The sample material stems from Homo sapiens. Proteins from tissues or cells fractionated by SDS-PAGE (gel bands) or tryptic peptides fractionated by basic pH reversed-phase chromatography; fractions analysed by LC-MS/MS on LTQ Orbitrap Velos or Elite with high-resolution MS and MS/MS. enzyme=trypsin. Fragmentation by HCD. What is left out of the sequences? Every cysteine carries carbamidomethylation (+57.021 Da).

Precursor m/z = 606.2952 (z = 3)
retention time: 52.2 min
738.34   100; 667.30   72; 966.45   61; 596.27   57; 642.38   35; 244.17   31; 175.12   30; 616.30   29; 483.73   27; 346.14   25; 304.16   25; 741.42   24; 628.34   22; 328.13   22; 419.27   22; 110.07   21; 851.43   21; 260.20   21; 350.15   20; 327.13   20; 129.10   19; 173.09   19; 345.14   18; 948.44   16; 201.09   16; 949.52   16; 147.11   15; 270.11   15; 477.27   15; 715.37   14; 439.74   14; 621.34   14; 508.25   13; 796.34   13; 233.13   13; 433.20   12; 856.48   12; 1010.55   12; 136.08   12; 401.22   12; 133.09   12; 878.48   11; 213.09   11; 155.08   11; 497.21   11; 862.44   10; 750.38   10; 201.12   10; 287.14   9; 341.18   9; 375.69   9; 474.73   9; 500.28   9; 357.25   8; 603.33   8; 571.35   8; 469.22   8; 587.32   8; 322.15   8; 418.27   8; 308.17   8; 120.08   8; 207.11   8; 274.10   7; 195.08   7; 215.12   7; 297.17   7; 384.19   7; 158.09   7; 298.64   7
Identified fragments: {"imm(H)": 110.07, "imm(Y)": 136.08, "y1-NH3": 158.09, "internal EA-CO": 173.09, "y1": 175.12, "internal EA": 201.09, "y2-NH3": 287.14, "y4(2+)": 298.64, "y2": 304.16, "b2": 308.17, "b6(2+)": 375.69, "y3": 433.20, "b8-H2O(2+)": 474.73, "b8(2+)": 483.73, "b4": 508.25, "y4": 596.27, "b5-H2O": 603.33, "b5": 621.34, "y5": 667.30, "y6": 738.34, "b6": 750.38, "b7": 851.43, "b8-H2O": 948.44, "b8": 966.45}
Match: [+42.0106]-KHEAIETDIAAYEER (prob. 99%)
Chemical formula: C78H121N21O29
Calculated mass: 1815.8639 Da
Precursor mass error: -0.1 ppm
Bond coverage: 12 of 14